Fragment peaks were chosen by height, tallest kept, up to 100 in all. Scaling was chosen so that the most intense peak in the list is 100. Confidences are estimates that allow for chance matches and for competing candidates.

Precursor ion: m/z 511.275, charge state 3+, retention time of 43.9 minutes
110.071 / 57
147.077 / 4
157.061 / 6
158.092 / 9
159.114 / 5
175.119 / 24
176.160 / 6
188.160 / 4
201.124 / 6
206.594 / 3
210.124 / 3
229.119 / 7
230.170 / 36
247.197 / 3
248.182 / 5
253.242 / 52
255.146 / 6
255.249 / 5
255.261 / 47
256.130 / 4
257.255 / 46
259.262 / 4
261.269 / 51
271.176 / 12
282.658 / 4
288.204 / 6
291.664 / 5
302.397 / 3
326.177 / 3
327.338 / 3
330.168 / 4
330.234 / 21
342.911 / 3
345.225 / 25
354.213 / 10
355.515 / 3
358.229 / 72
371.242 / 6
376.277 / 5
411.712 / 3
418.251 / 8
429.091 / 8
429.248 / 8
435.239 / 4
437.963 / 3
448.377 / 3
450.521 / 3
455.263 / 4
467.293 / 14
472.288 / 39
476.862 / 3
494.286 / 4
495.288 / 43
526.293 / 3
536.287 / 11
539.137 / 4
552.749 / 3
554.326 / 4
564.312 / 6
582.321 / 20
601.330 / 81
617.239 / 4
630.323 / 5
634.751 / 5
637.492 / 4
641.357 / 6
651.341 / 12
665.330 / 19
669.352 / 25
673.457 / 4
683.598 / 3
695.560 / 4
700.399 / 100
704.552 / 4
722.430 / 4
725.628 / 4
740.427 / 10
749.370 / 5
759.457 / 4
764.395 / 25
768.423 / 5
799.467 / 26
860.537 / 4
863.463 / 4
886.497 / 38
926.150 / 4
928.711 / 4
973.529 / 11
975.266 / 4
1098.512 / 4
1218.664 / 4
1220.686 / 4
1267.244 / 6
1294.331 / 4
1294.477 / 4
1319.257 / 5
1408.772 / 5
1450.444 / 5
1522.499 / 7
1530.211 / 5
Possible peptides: {"[TMT6plex]-QHSSVVETM[Oxidation]LR": "99%"}
Elemental formula: C61[13C]4H111N18[15N]O21S; Theoretical neutral mass: 1530.8027 Da; Intensity explained: 61%; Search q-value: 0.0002; Protein match: DUF19 domain-containing protein (MGAL_10B086064, A0A8B6DBC4); Protein positions: 172-182; Protein's organism: Mytilus galloprovincialis
Labelled peaks: Imm-H 110.071; y1-NH3 158.092; y1 175.119; cleaved tag 230.170; y2-NH3 271.176; b3-H2O++ 282.658; y2 288.204; b3++ 291.664; b4-H2O++ 326.177; int(VET) 330.168; a1 330.234; b1 358.229; y3-CH4SO 371.242; y3 435.239; a2 467.293; y4-CH4SO 472.288; b2 495.288; y4 536.287; a3 554.326; b3-H2O 564.312; b3 582.321; y5-CH4SO 601.330; a4 641.357; b4-H2O 651.341; y5 665.330; b4 669.352; y6-CH4SO 700.399; a5 740.427; y6 764.395; b5 768.423; y7-CH4SO 799.467; y7 863.463; y8-CH4SO 886.497; y9-CH4SO 973.529

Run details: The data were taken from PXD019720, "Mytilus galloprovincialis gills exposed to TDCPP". Taxon: Mytilus galloprovincialis. Sample details: run type: fraction series; material: gills; mixed conditions: control, solvent control (acetone) and TDCPP 10 µg/L at 7 and 28 days; extract: high pH reversed-phase peptide fraction; fraction: fraction 7. Protein digestion was performed with trypsin. MS/MS acquired on LTQ Orbitrap Elite.